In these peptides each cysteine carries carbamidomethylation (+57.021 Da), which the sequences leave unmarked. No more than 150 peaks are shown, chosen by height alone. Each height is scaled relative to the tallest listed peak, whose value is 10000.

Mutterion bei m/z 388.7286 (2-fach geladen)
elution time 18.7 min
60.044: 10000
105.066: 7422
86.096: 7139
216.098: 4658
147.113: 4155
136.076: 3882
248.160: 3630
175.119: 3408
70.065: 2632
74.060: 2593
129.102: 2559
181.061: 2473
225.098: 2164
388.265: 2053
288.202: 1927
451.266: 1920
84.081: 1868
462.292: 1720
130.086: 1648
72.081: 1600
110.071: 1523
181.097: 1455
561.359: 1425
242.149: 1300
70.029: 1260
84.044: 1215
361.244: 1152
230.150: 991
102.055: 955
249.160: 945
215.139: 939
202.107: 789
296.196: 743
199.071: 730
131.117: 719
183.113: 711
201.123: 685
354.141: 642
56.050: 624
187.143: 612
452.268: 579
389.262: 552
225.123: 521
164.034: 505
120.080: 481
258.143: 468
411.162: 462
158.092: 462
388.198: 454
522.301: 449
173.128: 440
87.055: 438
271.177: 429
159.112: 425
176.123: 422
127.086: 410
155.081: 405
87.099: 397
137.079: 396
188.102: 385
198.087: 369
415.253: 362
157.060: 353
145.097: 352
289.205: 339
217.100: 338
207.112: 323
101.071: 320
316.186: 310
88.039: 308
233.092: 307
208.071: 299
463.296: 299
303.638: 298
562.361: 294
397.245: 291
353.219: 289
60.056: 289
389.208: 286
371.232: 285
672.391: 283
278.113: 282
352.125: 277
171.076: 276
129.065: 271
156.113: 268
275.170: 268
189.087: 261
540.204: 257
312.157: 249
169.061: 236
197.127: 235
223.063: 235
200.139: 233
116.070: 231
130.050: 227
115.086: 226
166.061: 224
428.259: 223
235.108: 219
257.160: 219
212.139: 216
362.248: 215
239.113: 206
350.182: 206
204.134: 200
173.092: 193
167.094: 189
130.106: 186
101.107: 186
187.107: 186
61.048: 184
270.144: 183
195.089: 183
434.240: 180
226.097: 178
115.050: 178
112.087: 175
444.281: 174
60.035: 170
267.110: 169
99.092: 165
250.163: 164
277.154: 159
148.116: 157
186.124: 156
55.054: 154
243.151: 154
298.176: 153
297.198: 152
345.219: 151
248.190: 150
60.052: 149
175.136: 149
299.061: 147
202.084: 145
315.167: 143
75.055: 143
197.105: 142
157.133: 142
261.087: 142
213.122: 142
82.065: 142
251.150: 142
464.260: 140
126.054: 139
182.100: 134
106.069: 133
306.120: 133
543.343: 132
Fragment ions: 147.113: y1+ +K; 248.160: y2+ +T; 361.244: y3+ +L; 462.292: y4+ +T; 561.359: y5+ +V; 216.098: b2+ +SQ; 315.167: b3+ +V; 129.102: y1-H2O+; 130.086: y1-NH3+; 230.150: y2-H2O+; 444.281: y4-H2O+; 672.391: y6-NH3+; 198.087: b2-H2O+; 199.071: b2-NH3+; 60.044: a1+; 188.102: a2+; 298.176: internal-TLT-H2O; 316.186: internal-TLT; 415.253: internal-VTLT; 72.081: imm(V); 74.060: imm(T); 84.044: imm(Q-NH3); 84.081: imm(K-NH3); 86.096: imm(L/I); 101.071: imm(Q); 101.107: imm(K); 61.048: a1+ isotope; 87.099: imm(L/I) isotope; 130.106: y1-H2O+ isotope; 148.116: y1+ isotope; 217.100: b2+ isotope; 362.248: y3+ isotope; 463.296: y4+ isotope; 562.361: y5+ isotope
Hits: {"SQVTLTK": "99%"}
Backbone bonds with an ion: 5 of 6
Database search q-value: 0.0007
Measured neutral mass: 775.443 Da
Order taken from the database: S1-Q2

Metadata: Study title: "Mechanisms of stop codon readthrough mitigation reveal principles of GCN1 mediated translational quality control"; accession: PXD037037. Species in the dataset: Caenorhabditis elegans and Homo sapiens. Proteins were subjected to digestion with trypsin. Precursors were fragmented using HCD; instrument: Q Exactive HF.